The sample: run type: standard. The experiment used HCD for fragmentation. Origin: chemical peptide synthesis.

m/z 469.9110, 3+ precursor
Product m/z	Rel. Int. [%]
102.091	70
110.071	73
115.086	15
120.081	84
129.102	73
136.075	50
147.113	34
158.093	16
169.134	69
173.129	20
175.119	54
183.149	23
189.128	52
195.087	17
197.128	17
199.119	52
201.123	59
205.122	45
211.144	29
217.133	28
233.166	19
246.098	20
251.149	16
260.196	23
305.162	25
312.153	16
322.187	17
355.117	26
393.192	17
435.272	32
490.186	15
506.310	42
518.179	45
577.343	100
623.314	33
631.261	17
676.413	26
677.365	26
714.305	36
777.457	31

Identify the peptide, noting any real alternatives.
1) HGC(cam)YLTVAAIFR (0.99)

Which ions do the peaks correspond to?
175.12 (y1), 322.19 (y2), 435.27 (y3), 506.31 (y4), 577.34 (y5), 676.41 (y6), 777.46 (y7), 195.09 (b2), 355.12 (b3), 518.18 (b4), 631.26 (b5), 158.09 (y1-NH3), 305.16 (y2-NH3), 714.31 (b6-H2O), 490.19 (a4), 173.13 (int TV-CO), 201.12 (int TV), 110.07 (imm. H), 120.08 (imm. F), 136.08 (imm. Y)

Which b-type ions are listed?
b2, b3, b4 and b5.

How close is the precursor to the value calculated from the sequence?
Against the calculated m/z of 469.9116, the error is -1.2 ppm.